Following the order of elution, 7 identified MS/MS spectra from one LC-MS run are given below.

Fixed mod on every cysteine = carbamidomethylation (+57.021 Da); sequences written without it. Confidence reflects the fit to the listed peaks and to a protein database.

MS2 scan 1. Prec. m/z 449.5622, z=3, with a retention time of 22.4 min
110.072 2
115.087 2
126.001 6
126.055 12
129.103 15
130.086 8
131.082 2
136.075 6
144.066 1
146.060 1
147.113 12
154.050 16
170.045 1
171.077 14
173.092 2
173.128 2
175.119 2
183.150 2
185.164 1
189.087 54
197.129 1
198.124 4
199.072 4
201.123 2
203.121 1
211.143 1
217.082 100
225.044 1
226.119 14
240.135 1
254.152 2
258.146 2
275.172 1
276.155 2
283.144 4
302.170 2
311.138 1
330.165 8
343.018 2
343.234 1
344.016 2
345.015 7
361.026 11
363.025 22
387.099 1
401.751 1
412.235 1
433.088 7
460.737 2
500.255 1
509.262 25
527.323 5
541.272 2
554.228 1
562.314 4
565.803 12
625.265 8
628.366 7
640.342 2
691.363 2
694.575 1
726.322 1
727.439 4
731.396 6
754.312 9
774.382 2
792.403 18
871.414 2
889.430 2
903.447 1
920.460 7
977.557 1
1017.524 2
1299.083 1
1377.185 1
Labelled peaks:
- y(1), 147.113
- y(2), 275.172
- y(4), 562.314
- y(5), 691.363
- y(6), 792.403
- y(7), 920.460
- y(7)²⁺, 460.737
- y(8), 1017.524
- y(8)²⁺, 509.262
- y(9)²⁺, 565.803
- b(2), 217.082
- b(3), 330.165
- y(1)-H2O, 129.103
- y(1)-NH3, 130.086
- y(2)-NH3, 258.146
- y(8)-H2O²⁺, 500.255
- b(2)-H2O, 199.072
- a(2), 189.087
- a(3), 302.170
- internal-IP-CO, 183.150
- internal-PQ-CO, 198.124
- internal-IP, 211.143
- internal-PQ, 226.119
Call: SEIPQTERMQK (prob. 99%)
Bond coverage: 8 of 10

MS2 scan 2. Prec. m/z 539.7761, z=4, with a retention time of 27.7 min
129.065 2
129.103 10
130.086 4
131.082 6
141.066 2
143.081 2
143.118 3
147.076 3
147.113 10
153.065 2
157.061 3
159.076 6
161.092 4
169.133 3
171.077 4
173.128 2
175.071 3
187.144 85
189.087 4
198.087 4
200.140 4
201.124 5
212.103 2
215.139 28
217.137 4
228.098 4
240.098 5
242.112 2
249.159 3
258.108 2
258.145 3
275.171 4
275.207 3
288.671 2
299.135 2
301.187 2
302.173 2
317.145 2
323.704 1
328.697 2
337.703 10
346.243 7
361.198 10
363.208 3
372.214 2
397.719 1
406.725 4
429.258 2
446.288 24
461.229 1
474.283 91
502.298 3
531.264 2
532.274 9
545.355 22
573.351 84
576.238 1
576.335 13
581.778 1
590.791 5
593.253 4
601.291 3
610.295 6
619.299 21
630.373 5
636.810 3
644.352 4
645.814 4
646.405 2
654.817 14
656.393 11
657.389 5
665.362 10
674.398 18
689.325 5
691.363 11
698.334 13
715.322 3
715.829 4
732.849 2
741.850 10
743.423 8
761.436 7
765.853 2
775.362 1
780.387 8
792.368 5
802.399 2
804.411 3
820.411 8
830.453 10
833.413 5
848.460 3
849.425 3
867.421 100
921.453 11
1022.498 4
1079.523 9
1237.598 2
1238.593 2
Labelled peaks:
- y(1), 147.113
- y(2), 275.207
- y(3), 346.243
- y(5), 576.335
- y(5)²⁺, 288.671
- y(6), 691.363
- y(7), 820.411
- y(8), 921.453
- y(8)²⁺, 461.229
- y(9), 1022.498
- y(10), 1079.523
- y(11)²⁺, 590.791
- y(12), 1237.598
- y(12)²⁺, 619.299
- y(13)²⁺, 654.817
- y(14)²⁺, 698.334
- y(15)²⁺, 741.850
- y(16)²⁺, 792.368
- b(3), 361.198
- b(4), 474.283
- b(5), 573.351
- b(6), 674.398
- b(6)²⁺, 337.703
- b(7), 761.436
- b(8), 848.460
- y(1)-H2O, 129.103
- y(1)-NH3, 130.086
- y(7)-H2O, 802.399
- y(10)-H2O²⁺, 531.264
- y(11)-H2O²⁺, 581.778
- y(12)-H2O²⁺, 610.295
- y(13)-H2O²⁺, 645.814
- y(14)-H2O²⁺, 689.325
- y(15)-H2O²⁺, 732.849
- b(6)-H2O, 656.393
- b(6)-H2O²⁺, 328.697
- b(7)-H2O, 743.423
- b(7)-H2O²⁺, 372.214
- b(8)-H2O, 830.453
- a(4), 446.288
- a(5), 545.355
- a(6), 646.405
- internal-AG, 129.065
- internal-SA-CO, 131.082
- internal-SA-H2O, 141.066
- internal-SS-CO, 147.076
- internal-SS-H2O, 157.061
- internal-SA, 159.076
- internal-TS-CO, 161.092
- internal-TS-H2O, 171.077
- internal-VT-CO, 173.128
- internal-SS, 175.071
- internal-TS, 189.087
- internal-AK, 200.140
- internal-VT, 201.124
- internal-SAGT, 317.145
- y(12) iso1, 1238.593
Call: RFGIVTSSAGTGTTEDTEAKK (prob. 99%)
Bond coverage: 17 of 20

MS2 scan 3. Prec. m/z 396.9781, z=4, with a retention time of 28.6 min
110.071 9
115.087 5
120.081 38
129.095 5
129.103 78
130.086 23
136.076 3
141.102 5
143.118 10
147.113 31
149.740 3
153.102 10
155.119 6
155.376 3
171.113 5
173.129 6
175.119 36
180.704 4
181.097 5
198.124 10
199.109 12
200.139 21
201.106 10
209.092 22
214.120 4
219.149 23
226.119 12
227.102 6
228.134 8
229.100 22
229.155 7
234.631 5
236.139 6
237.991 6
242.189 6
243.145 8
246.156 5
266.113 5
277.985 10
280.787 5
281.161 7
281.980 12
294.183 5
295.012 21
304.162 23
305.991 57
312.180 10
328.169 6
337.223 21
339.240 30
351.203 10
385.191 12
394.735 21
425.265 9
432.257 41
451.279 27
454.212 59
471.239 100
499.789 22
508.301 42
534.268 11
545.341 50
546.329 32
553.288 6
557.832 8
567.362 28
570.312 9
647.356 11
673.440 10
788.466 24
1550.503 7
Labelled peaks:
- y(1), 175.119
- y(2), 304.162
- y(3), 432.257
- y(4), 545.341
- y(5), 673.440
- y(5)²⁺, 337.223
- y(6), 788.466
- y(6)²⁺, 394.735
- y(7)²⁺, 451.279
- y(8)²⁺, 508.301
- y(9)²⁺, 557.832
- y(10)⁴⁺, 312.180
- b(2), 243.145
- b(4), 471.239
- b(5), 570.312
- y(8)-NH3²⁺, 499.789
- b(2)-NH3, 226.119
- b(4)-NH3, 454.212
- b(5)-NH3, 553.288
- internal-NL-CO, 200.139
- internal-PM-CO, 201.106
- internal-VN, 214.120
- internal-NL, 228.134
- internal-PM, 229.100
- internal-KL, 242.189
- internal-PMV, 328.169
Call: NKPMVNLDKLKER (prob. 99%)
Bond coverage: 11 of 12

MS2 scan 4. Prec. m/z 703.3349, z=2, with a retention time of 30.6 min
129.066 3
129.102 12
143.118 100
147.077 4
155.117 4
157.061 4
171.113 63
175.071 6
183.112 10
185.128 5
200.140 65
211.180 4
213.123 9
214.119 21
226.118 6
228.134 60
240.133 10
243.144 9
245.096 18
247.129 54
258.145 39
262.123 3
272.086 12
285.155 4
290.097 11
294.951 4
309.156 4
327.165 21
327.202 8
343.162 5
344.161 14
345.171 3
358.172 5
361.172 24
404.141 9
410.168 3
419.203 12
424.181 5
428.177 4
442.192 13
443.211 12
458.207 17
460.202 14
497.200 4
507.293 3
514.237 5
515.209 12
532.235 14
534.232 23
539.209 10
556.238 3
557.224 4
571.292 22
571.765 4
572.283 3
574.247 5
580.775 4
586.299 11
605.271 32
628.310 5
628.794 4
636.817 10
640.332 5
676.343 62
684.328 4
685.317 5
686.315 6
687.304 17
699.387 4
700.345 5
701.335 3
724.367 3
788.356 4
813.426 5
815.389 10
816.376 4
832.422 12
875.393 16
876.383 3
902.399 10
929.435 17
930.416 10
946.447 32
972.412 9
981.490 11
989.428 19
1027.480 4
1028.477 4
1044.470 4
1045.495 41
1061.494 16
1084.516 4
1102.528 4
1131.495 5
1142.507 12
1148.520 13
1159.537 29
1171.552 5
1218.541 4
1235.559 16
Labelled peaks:
- y(2), 247.129
- y(3), 361.172
- y(7), 832.422
- y(9), 1061.494
- y(10), 1148.520
- y(11), 1235.559
- b(2), 171.113
- b(3), 258.145
- b(5), 460.202
- b(6), 574.247
- b(10), 1045.495
- b(11), 1159.537
- b(12)²⁺, 636.817
- y(3)-H2O, 343.162
- y(4)-NH3, 443.211
- y(6)-CH4SO, 640.332
- y(6)-H2O, 686.315
- y(6)-NH3, 687.304
- y(8)-NH3, 929.435
- y(9)-NH3, 1044.470
- y(10)-NH3, 1131.495
- y(11)-NH3, 1218.541
- b(3)-H2O, 240.133
- b(4)-H2O, 327.165
- b(5)-H2O, 442.192
- b(6)-H2O, 556.238
- b(6)-NH3, 557.224
- b(7)-H2O, 684.328
- b(7)-NH3, 685.317
- b(10)-H2O, 1027.480
- b(10)-NH3, 1028.477
- b(11)-NH3, 1142.507
- b(11)-NH3²⁺, 571.765
- b(12)-NH3²⁺, 628.310
- a(2), 143.118
- internal-SS-CO, 147.077
- internal-SS-H2O, 157.061
- internal-SS, 175.071
- internal-NL-CO, 200.140
- internal-VN, 214.119
- internal-NL, 228.134
- internal-NK, 243.144
- internal-PM[+15.9949], 245.096
- internal-SSD-H2O, 272.086
- internal-SSD, 290.097
- internal-VNL, 327.202
- internal-DNK, 358.172
- internal-SSDN, 404.141
- internal-PM[+15.9949]VN, 458.207
- internal-PM[+15.9949]VNL, 571.292
Call: GLSSDNKPM[+15.9949]VNLD (prob. 99%)
Bond coverage: 8 of 12

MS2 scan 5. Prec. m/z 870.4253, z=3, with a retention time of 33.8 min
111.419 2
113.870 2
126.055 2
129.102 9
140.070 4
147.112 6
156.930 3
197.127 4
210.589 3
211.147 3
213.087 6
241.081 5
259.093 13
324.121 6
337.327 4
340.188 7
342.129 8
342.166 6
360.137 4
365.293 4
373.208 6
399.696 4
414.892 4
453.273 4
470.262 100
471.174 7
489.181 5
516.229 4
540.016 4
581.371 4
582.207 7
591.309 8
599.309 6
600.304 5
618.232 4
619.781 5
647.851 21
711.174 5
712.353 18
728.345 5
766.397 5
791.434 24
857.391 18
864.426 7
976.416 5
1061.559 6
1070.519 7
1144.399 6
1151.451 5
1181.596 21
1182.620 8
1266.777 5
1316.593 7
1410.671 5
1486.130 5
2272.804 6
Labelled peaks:
- y(1), 147.112
- y(3), 373.208
- y(4), 470.262
- y(5), 599.309
- y(6), 728.345
- y(7), 857.391
- y(10), 1181.596
- y(10)²⁺, 591.309
- y(11)²⁺, 647.851
- b(3), 360.137
- b(4), 489.181
- b(5), 618.232
- b(8), 976.416
- b(18)²⁺, 1070.519
- y(1)-H2O, 129.102
- b(2)-H2O, 213.087
- b(3)-H2O, 342.129
- b(4)-H2O, 471.174
- b(12)-H2O, 1410.671
- precursor-H2O³⁺, 864.426
- internal-PV, 197.127
- internal-PI, 211.147
- internal-EE-H2O, 241.081
- internal-EE, 259.093
- internal-PIE, 340.188
- internal-PIEL, 453.273
- internal-KEEE, 516.229
- internal-PVKEEE, 712.353
Call: ETEEEETKPIELPVKEEEPPEK (prob. 99%)
Bond coverage: 12 of 21

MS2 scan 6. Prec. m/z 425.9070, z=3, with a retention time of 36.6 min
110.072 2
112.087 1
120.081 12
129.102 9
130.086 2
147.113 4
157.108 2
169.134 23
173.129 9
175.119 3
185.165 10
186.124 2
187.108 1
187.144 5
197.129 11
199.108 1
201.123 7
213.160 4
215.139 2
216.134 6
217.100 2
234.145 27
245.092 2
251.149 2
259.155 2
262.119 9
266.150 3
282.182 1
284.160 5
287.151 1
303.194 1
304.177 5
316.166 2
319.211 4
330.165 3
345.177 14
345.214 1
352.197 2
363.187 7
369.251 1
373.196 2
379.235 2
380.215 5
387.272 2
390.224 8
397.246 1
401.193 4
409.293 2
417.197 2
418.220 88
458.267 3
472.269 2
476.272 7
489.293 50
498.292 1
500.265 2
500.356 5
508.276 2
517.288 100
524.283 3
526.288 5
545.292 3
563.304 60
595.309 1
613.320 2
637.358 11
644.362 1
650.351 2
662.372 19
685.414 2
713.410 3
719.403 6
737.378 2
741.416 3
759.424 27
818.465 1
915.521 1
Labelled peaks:
- y(1), 147.113
- y(2), 234.145
- y(3), 363.187
- y(4), 476.272
- y(5), 563.304
- y(6), 662.372
- y(7), 759.424
- y(7)²⁺, 380.215
- b(2), 304.177
- b(3), 418.220
- b(4), 517.288
- b(6), 713.410
- y(1)-H2O, 129.102
- y(1)-NH3, 130.086
- y(2)-H2O, 216.134
- y(3)-H2O, 345.177
- y(5)-H2O, 545.292
- y(6)-H2O, 644.362
- y(7)-H2O, 741.416
- b(2)-NH3, 287.151
- b(3)-NH3, 401.193
- b(4)-NH3, 500.265
- a(3), 390.224
- a(4), 489.293
- a(6), 685.414
- internal-VP-CO, 169.134
- internal-SL-CO, 173.129
- internal-VS, 187.108
- internal-VP, 197.129
- internal-SL, 201.123
- internal-FN, 262.119
- internal-PVS-H2O, 266.150
- internal-PVS, 284.160
- internal-SLE, 330.165
- internal-PVSL, 397.246
- internal-SLES, 417.197
- internal-PVSLE, 526.288
- internal-PVSLES, 613.320
- immonium R-NH3, 112.087
- immonium F, 120.081
Call: RFNVPVSLESK (prob. 99%)
Bond coverage: 9 of 10

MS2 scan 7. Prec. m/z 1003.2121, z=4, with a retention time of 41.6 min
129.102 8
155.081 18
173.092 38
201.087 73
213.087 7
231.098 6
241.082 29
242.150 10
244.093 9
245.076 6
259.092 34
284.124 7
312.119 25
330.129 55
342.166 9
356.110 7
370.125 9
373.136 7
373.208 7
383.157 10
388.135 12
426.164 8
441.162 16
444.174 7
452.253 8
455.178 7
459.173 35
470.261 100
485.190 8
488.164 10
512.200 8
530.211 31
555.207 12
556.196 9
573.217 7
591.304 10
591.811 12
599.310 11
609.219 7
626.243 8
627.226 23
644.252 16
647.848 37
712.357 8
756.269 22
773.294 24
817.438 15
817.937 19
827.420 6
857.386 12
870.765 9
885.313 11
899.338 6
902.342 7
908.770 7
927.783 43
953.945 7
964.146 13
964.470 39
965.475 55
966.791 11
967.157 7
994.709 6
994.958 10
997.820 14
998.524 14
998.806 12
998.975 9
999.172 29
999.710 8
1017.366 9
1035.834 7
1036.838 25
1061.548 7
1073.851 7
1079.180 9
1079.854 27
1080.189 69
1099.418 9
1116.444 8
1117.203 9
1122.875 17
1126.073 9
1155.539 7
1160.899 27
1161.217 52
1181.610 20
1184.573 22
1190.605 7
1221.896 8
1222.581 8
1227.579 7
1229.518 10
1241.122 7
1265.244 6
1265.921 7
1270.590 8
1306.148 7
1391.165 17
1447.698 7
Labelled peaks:
- y(3), 373.208
- y(4), 470.261
- y(5), 599.310
- y(7), 857.386
- y(10), 1181.610
- y(10)²⁺, 591.304
- y(11)²⁺, 647.848
- y(14)²⁺, 817.438
- y(21)³⁺, 827.420
- y(23)³⁺, 908.770
- y(24)²⁺, 1391.165
- y(24)³⁺, 927.783
- y(25)²⁺, 1447.698
- y(25)³⁺, 965.475
- y(27)³⁺, 1036.838
- y(28)³⁺, 1079.854
- y(29)³⁺, 1122.875
- y(30)³⁺, 1160.899
- y(31)³⁺, 1184.573
- y(32)³⁺, 1227.579
- y(33)³⁺, 1270.590
- b(2), 201.087
- b(3), 330.129
- b(4), 459.173
- b(5), 530.211
- b(6), 644.252
- b(7), 773.294
- b(8), 902.342
- b(9), 1017.366
- b(10), 1116.444
- b(11), 1229.518
- y(1)-H2O, 129.102
- y(4)-H2O, 452.253
- b(3)-H2O, 312.119
- b(4)-H2O, 441.162
- b(5)-H2O, 512.200
- b(6)-H2O, 626.243
- b(6)-NH3, 627.226
- b(7)-NH3, 756.269
- b(8)-NH3, 885.313
- b(10)-NH3, 1099.418
- a(2), 173.092
- internal-ET-H2O, 213.087
- internal-ET, 231.098
- internal-EE-H2O, 241.082
- internal-NE, 244.093
- internal-ED, 245.076
- internal-EE, 259.092
- internal-EEE-H2O, 370.125
- internal-NEE, 373.136
- internal-EEE, 388.135
- internal-EEAN, 444.174
- internal-EEEP, 485.190
- internal-NEED, 488.164
- y(10)²⁺ iso1, 591.811
- y(14)²⁺ iso1, 817.937
- y(28)³⁺ iso1, 1080.189
Call: AEEEANEEDVLGDETEEEETKPIELPVKEEEPPEK (prob. 99%)
Bond coverage: 19 of 34

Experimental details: Taxonomy: Homo sapiens. The method of fragmentation was HCD.